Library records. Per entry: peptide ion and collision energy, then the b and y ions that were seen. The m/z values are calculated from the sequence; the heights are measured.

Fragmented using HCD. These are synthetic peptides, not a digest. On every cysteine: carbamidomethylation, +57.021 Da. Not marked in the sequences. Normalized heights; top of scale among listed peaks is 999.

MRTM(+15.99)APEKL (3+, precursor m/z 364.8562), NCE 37
	132.102 = 151 = y1
	195.102 = 164 = b3^2
	243.650 = 112 = y4^2
	260.197 = 750 = y2
	288.149 = 729 = b2
	389.197 = 999 = b3
	389.239 = 75 = y3
	486.292 = 223 = y4
	536.232 = 341 = b4
	607.269 = 55 = b5

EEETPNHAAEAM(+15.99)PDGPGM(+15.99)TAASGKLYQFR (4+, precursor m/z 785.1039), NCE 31
	175.119 = 85 = y1
	259.092 = 160 = b2
	322.187 = 57 = y2
	388.135 = 58 = b3
	427.748 = 24 = y6^2
	450.246 = 88 = y3
	456.259 = 22 = y7^2
	490.209 = 33 = b9^2
	499.775 = 45 = y8^2
	514.929 = 49 = y14^3
	533.936 = 31 = y15^3
	535.293 = 45 = y9^2
	554.731 = 62 = b10^2
	570.812 = 38 = y10^2
	590.249 = 120 = b11^2
	604.630 = 256 = y17^3
	613.309 = 207 = y4
	621.336 = 47 = y11^2
	694.853 = 39 = y12^2
	720.335 = 12 = y20^3
	726.393 = 224 = y5
	771.890 = 218 = y14^2
	800.401 = 487 = y15^2
	813.379 = 15 = y23^3
	837.337 = 35 = b7
	851.393 = 34 = y24^3
	854.488 = 46 = y6
	857.914 = 174 = y16^2
	883.744 = 20 = y25^3
	906.441 = 999 = y17^2
	911.510 = 162 = y7
	960.441 = 19 = y27^3
	979.412 = 61 = b9
	998.542 = 207 = y8
	1015.477 = 17 = y19^2
	1069.579 = 209 = y9
	1108.454 = 103 = b10
	1140.616 = 138 = y10
	1179.491 = 177 = b11
	1241.664 = 136 = y11
	1326.527 = 75 = b12
	1445.721 = 18 = y13

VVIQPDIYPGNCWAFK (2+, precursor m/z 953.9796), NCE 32
	147.113 = 44 = y1
	199.144 = 969 = b2
	294.181 = 80 = y2
	312.228 = 280 = b3
	365.218 = 51 = y3
	440.287 = 85 = b4
	490.226 = 65 = y8^2
	551.298 = 74 = y4
	571.758 = 17 = y9^2
	652.366 = 10 = b6
	711.328 = 80 = y5
	734.340 = 50 = y12^2
	765.451 = 11 = b7
	825.371 = 32 = y6
	882.393 = 55 = y7
	928.514 = 6 = b8
	979.445 = 999 = y8
	1142.509 = 246 = y9
	1255.593 = 82 = y10
	1370.620 = 47 = y11
	1467.673 = 538 = y12
	1595.731 = 8 = y13
	1708.815 = 6 = y14

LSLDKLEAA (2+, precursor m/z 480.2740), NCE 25
	161.092 = 306 = y2
	201.123 = 749 = b2
	290.135 = 20 = y3
	314.207 = 10 = b3
	380.216 = 143 = y7^2
	400.232 = 58 = b7^2
	403.219 = 19 = y4
	423.732 = 40 = y8^2
	429.234 = 55 = b4
	435.750 = 136 = b8^2
	531.314 = 85 = y5
	557.329 = 78 = b5
	646.341 = 428 = y6
	759.425 = 999 = y7
	799.456 = 285 = b7
	846.457 = 802 = y8
	870.493 = 150 = b8

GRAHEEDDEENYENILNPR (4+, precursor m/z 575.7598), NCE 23
	250.153 = 18 = y4^2
	272.172 = 166 = y2
	306.695 = 19 = y5^2
	386.215 = 289 = y3
	428.169 = 21 = b11^3
	455.686 = 62 = b8^2
	482.524 = 67 = b12^3
	499.299 = 769 = y4
	509.769 = 16 = y8^2
	520.207 = 165 = b9^2
	525.538 = 72 = b13^3
	563.552 = 72 = b14^3
	566.791 = 15 = y9^2
	584.729 = 328 = b10^2
	601.247 = 86 = b15^3
	612.383 = 123 = y5
	641.750 = 999 = b11^2
	723.282 = 407 = b12^2
	726.426 = 491 = y6
	787.803 = 329 = b13^2
	844.825 = 555 = b14^2
	855.468 = 116 = y7
	901.367 = 103 = b15^2
	1018.532 = 17 = y8

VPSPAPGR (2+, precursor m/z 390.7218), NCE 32
	175.119 = 70 = y1
	197.128 = 122 = b2
	232.140 = 10 = y2
	249.145 = 483 = y5^2
	284.160 = 54 = b3
	292.661 = 59 = y6^2
	329.193 = 269 = y3
	341.188 = 229 = y7^2
	400.230 = 96 = y4
	497.283 = 999 = y5
	584.315 = 579 = y6
	681.368 = 196 = y7

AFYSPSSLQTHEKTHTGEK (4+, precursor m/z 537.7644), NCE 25
	147.113 = 35 = y1
	219.113 = 197 = b2
	286.145 = 15 = y5^2
	382.176 = 35 = b3
	469.208 = 33 = b4
	499.255 = 16 = y13^3
	528.266 = 40 = y14^3
	533.767 = 90 = y9^2
	560.616 = 999 = y15^3
	571.283 = 41 = y5
	584.291 = 52 = y10^2
	589.627 = 396 = y16^3
	643.982 = 104 = y17^3
	648.321 = 33 = y11^2
	748.379 = 55 = y13^2
	791.895 = 134 = y14^2
	840.421 = 350 = y15^2
	883.937 = 56 = y16^2

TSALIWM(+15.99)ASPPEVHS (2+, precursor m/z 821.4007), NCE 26
	189.087 = 12 = b2
	243.109 = 97 = y2
	260.124 = 191 = b3
	342.177 = 42 = y3
	373.208 = 494 = b4
	486.292 = 231 = b5
	568.273 = 65 = y5
	578.758 = 134 = y10^2
	635.300 = 41 = y11^2
	665.325 = 999 = y6
	672.372 = 74 = b6
	691.842 = 39 = y12^2
	727.361 = 15 = y13^2
	752.357 = 276 = y7
	819.407 = 78 = b7
	823.394 = 268 = y8
	890.444 = 68 = b8
	970.430 = 292 = y9
	977.476 = 123 = b9
	1156.509 = 640 = y10
	1269.593 = 133 = y11
	1382.677 = 12 = y12
	1453.714 = 12 = y13

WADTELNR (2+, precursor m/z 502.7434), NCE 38
	175.119 = 840 = y1
	289.162 = 111 = y2
	402.246 = 318 = y3
	531.289 = 246 = y4
	632.336 = 831 = y5
	747.363 = 876 = y6
	818.400 = 999 = y7

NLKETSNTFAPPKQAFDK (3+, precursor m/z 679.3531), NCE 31
	147.113 = 151 = y1
	228.134 = 154 = b2
	243.140 = 8 = b4^2
	262.140 = 117 = y2
	356.229 = 31 = b3
	394.201 = 44 = b7^2
	409.208 = 47 = y3
	417.229 = 68 = y7^2
	444.725 = 208 = b8^2
	465.756 = 975 = y8^2
	480.245 = 42 = y4
	485.272 = 90 = b4
	501.274 = 130 = y9^2
	518.259 = 35 = b9^2
	553.777 = 32 = b10^2
	574.809 = 23 = y10^2
	586.320 = 32 = b5
	608.304 = 49 = y5
	625.332 = 28 = y11^2
	673.352 = 103 = b6
	682.354 = 29 = y12^2
	725.870 = 54 = y13^2
	736.399 = 40 = y6
	776.394 = 126 = y14^2
	787.394 = 72 = b7
	814.426 = 22 = b15^2
	833.452 = 292 = y7
	840.915 = 269 = y15^2
	888.442 = 237 = b8
	904.963 = 300 = y16^2
	930.504 = 999 = y8
	945.473 = 35 = b17^2
	1001.541 = 253 = y9
	1035.510 = 30 = b9
	1106.548 = 89 = b10
	1148.610 = 49 = y10
	1249.658 = 13 = y11

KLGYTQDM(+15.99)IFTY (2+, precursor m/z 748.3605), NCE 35
	182.081 = 709 = y1
	242.186 = 105 = b2
	283.129 = 999 = y2
	299.208 = 43 = b3
	346.192 = 12 = b6^2
	403.706 = 140 = b7^2
	430.197 = 42 = y3
	462.271 = 140 = b4
	477.223 = 150 = b8^2
	563.319 = 79 = b5
	657.824 = 39 = b11^2
	691.377 = 103 = b6
	806.404 = 457 = b7
	953.440 = 540 = b8
	1066.524 = 379 = b9
	1213.592 = 69 = b10

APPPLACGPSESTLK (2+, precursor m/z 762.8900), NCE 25
	147.113 = 17 = y1
	169.097 = 184 = b2
	260.197 = 10 = y2
	266.150 = 53 = b3
	363.203 = 8 = b4
	448.277 = 11 = y4
	476.287 = 17 = b5
	525.250 = 7 = y10^2
	547.324 = 45 = b6
	630.319 = 38 = y12^2
	678.845 = 999 = y13^2
	707.354 = 11 = b7
	727.371 = 490 = y14^2
	761.404 = 13 = y7
	764.376 = 10 = b8
	818.425 = 32 = y8
	978.456 = 60 = y9
	1049.493 = 31 = y10
	1077.503 = 13 = b11
	1162.577 = 14 = y11
	1259.630 = 191 = y12
	1265.583 = 17 = b13
	1356.683 = 606 = y13
	1378.667 = 14 = b14

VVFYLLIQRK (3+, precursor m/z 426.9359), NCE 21
	147.113 = 4 = y1
	199.144 = 106 = b2
	272.682 = 2 = y4^2
	303.214 = 5 = y2
	329.224 = 5 = y5^2
	346.213 = 3 = b3
	385.766 = 37 = y6^2
	431.272 = 21 = y3
	467.298 = 65 = y7^2
	540.832 = 999 = y8^2
	544.357 = 48 = y4
	590.366 = 258 = y9^2
	622.360 = 3 = b5
	657.441 = 46 = y5
	735.444 = 1 = b6
	770.525 = 43 = y6
	933.588 = 8 = y7

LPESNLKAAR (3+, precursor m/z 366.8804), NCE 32
	175.119 = 383 = y1
	211.144 = 28 = b2
	223.148 = 36 = y4^2
	246.156 = 176 = y2
	279.690 = 63 = y5^2
	317.193 = 999 = y3
	336.711 = 102 = y6^2
	340.187 = 10 = b3
	380.227 = 440 = y7^2
	444.749 = 455 = y8^2
	445.288 = 669 = y4
	493.275 = 364 = y9^2
	541.262 = 59 = b5
	558.372 = 322 = y5
	672.415 = 239 = y6
	759.447 = 863 = y7
	888.490 = 432 = y8